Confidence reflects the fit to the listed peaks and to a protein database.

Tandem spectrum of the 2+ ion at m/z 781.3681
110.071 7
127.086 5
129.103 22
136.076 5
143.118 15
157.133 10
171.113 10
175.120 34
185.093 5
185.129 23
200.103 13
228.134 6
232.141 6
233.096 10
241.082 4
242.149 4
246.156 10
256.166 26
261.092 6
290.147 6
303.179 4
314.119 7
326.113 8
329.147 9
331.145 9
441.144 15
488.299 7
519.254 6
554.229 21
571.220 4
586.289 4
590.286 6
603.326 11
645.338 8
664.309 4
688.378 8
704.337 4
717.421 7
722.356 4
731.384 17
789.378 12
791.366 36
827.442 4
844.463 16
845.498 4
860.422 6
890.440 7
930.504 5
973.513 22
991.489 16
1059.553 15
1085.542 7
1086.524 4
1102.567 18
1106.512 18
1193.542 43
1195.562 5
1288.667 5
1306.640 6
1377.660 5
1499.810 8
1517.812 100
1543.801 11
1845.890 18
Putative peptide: EMAQEELQDAK(+43.01)AR
Match confidence: 90%
Also possible: none close
Formula: C62H104N20O25S | Bond coverage: 9 of 12 | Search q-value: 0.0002 | Protein match: Peptide chain release factor 1 (prfA, A0AB37VKP7) | Residues: 76-88 | Taxon: Enterobacter cloacae | Neutral mass: 1560.722 Da | Residues whose order the peaks leave open: E1-M2, A3-Q4, A10-K11
Peaks accounted for: y(1) = 175.120 | a(2) = 233.096 | y(2) = 246.156 | b(2) = 261.092 | b(3)-H2O = 314.119 | internal AQE = 329.147 | internal MAQ = 331.145 | y(4) = 488.299 | b(5)-H2O = 571.220 | y(5)-NH3 = 586.289 | y(5) = 603.326 | y(6) = 731.384 | y(7)-NH3 = 827.442 | y(7) = 844.463 | y(8) = 973.513 | y(9)-NH3 = 1085.542 | y(9) = 1102.567

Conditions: Sample origin: Enterobacter cloacae. The sample: strain: ATCC 23355; material: cell lysate; extract: streptavidin enrichment of click-labelled proteins. Digested with trypsin. The instrument was Q Exactive Plus. Multiply charged fragments may be listed at their singly charged m/z, since the data were charge-deconvoluted.